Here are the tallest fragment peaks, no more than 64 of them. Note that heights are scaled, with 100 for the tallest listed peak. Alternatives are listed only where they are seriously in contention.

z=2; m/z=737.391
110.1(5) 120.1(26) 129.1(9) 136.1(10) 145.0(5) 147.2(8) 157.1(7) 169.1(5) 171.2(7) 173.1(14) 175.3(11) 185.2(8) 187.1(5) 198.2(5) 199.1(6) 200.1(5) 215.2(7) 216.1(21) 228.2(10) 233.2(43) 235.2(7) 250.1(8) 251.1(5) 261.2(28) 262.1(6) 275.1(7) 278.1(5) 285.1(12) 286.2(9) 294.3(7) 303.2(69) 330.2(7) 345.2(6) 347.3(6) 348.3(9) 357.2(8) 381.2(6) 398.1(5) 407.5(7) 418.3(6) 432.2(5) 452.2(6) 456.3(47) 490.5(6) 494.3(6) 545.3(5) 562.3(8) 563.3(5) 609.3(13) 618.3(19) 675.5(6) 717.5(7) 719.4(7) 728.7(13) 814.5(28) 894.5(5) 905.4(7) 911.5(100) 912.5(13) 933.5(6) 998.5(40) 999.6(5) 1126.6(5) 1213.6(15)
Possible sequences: {"LFSQSPPVSLDQR": "99%"}
Elemental formula: C65H104N18O21
Calculated monoisotopic mass: 1472.7623 Da
Bond coverage: 10 of 12
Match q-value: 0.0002
Precursor neutral mass: 1472.767 Da
Annotated peaks: 175.3 -> y1, 303.2 -> y2, 418.3 -> y3, 618.3 -> y5, 717.5 -> y6, 814.5 -> y7, 911.5 -> y8, 456.3 -> y8²⁺, 998.5 -> y9, 1126.6 -> y10, 1213.6 -> y11, 261.2 -> b2, 348.3 -> b3, 563.3 -> b5, 157.1 -> y1-H2O, 285.1 -> y2-H2O, 894.5 -> y8-NH3, 330.2 -> b3-H2O, 545.3 -> b5-H2O, 233.2 -> a2, 728.7 -> precursor-H2O²⁺, 120.1 -> F immonium, 912.5 -> y8 M+1, 999.6 -> y9 M+1

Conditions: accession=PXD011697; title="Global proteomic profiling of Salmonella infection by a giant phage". Organism: Salmonella phage SPN3US. Sample conditions: material: cells; medium: M9CA medium with glucose. The protein sample was treated with trypsin for digestion. Spectra were acquired on Orbitrap Fusion Lumos. Fragments were measured at unit resolution, so match them within 0.5 m/z.